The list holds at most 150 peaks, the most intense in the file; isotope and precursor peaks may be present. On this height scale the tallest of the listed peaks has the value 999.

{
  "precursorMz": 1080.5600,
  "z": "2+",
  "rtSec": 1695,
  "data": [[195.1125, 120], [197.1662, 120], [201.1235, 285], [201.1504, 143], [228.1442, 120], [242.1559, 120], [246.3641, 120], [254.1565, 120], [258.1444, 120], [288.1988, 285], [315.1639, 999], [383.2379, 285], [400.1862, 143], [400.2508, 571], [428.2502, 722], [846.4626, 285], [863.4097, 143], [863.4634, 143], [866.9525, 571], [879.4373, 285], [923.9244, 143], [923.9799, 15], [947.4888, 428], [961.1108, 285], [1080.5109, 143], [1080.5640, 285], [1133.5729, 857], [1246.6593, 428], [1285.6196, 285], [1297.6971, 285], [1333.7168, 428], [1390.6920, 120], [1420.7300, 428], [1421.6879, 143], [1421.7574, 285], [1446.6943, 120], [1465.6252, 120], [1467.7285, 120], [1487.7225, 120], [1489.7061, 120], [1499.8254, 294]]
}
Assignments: 288.1988 = y2 +LR, 947.4888 = y8, 1133.5729 = y10 +SV, 1246.6593 = y11 +I, 1333.7168 = y12 +S, 1420.7300 = y13 +S, 866.9525 = y16^2+ +PTN, 201.1235 = b2 +SL, 315.1639 = b3 +N, 428.2502 = b4 +L, 1080.5640 = precursor^2+
Call: SLNLPTNSSISVTLSQDDLR
Confidence: probable, 90%
Alternatives: none in contention
Elemental formula: C90H154N26O35
Precursor error: -0.7 ppm
Matched intensity: 51%
Bonds covered: 9 of 19
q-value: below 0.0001
Neutral mass: 2159.105 Da
Residues the ladder does not order: S1-L2, P5-N7, S11-V12, T13-D18, L19-R20

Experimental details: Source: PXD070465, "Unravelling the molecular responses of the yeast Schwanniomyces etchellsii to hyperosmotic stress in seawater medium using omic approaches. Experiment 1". Cells lysed, protein cleaned on 1D SDS-PAGE gel, trypsin digestion; nanoLC C18, 45 min gradient, TripleTOF 6600plus in SWATH mode, spectral library from gel slices. Recorded for this sample: organism: Schwanniomyces etchellsii; strain: CECT 11406; material: yeast cells. The peptides result from digestion with trypsin. The peptides were measured on TripleTOF 6600+.